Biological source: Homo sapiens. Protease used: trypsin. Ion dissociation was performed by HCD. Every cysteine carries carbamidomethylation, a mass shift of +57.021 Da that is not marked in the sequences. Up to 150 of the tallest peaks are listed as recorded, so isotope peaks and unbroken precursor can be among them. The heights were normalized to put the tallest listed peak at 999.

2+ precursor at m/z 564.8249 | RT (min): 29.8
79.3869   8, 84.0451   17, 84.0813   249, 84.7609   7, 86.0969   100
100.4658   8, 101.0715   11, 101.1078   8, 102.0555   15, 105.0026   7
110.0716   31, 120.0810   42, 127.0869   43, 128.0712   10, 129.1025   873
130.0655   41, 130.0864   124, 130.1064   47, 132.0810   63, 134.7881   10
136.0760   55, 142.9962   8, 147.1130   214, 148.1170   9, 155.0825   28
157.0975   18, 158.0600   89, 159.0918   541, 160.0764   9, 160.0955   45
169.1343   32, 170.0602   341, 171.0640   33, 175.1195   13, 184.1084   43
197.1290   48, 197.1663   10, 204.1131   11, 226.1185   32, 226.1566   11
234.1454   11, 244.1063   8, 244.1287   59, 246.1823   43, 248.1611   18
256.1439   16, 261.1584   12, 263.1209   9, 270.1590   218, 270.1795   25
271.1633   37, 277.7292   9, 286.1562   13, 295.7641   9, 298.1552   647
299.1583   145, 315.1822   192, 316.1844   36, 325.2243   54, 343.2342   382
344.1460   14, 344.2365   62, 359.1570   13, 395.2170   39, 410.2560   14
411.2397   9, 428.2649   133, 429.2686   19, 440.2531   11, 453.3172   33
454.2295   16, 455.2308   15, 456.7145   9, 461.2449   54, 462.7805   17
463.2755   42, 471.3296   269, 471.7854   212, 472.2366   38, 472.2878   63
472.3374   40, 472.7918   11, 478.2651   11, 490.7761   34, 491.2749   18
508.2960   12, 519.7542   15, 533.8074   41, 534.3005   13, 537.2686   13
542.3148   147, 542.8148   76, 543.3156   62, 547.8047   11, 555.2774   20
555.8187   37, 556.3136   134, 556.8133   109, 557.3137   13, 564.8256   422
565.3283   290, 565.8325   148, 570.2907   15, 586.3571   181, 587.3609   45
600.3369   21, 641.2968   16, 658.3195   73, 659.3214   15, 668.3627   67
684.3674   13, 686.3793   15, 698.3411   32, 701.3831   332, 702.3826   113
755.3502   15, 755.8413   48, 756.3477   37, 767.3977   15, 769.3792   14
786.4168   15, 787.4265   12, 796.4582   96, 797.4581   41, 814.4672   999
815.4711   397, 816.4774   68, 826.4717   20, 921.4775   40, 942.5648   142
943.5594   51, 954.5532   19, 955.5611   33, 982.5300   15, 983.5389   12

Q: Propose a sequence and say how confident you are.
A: WKIDDKPVK, probability 0.99

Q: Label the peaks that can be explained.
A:
immonium K-NH3	84.0813
immonium L/I	86.0969
immonium K	101.1078
y(1)-H2O	129.1025
y(1)-NH3	130.0864
y(1)-H2O iso1	130.1064
y(1)	147.1130
y(1) iso1	148.1170
immonium W	159.0918
immonium W iso1	160.0955
int. PV-CO	169.1343
int. PV	197.1290
int. KP	226.1566
int. DK	244.1287
y(2)	246.1823
b(2)-NH3	298.1552
b(2)-NH3 iso1	299.1583
b(2)	315.1822
b(2) iso1	316.1844
y(3)-H2O	325.2243
y(3)	343.2342
int. IDD	344.1460
y(3) iso1	344.2365
int. DDK	359.1570
b(3)-H2O	410.2560
b(3)-NH3	411.2397
b(3)	428.2649
b(3) iso1	429.2686
int. DKPV	440.2531
y(4)-H2O	453.3172
y(8)-H2O++	462.7805
y(8)-NH3++	463.2755
y(4)	471.3296
y(8)++	471.7854
y(8)++ iso1	472.2878
y(8)++ iso2	472.7918
precursor-H2O++	555.8187
precursor-NH3++	556.3136
precursor-NH3++ iso1	556.8133
precursor-NH3++ iso2	557.3137
precursor++	564.8256
precursor++ iso1	565.3283
precursor++ iso2	565.8325
y(5)	586.3571
y(5) iso1	587.3609
b(5)-NH3	641.2968
b(5)	658.3195
b(5) iso1	659.3214
y(6)	701.3831
y(6) iso1	702.3826
b(6)	786.4168
b(6) iso1	787.4265
y(7)-H2O	796.4582
y(7)-H2O iso1	797.4581
y(7)	814.4672
y(7) iso1	815.4711
y(7) iso2	816.4774
y(8)	942.5648
b(8)	982.5300
b(8) iso1	983.5389

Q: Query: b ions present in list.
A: b2, b3, b5, b6 and b8.

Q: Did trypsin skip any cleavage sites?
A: 1 in total, after K2.

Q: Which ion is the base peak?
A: For m/z 814.4672, the assignment is y(7): the last 7 residues (IDDKPVK), charge 1+.

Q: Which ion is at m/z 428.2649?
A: The signal at m/z 428.2649 corresponds to b(3), namely the first 3 residues (WKI), charge 1+.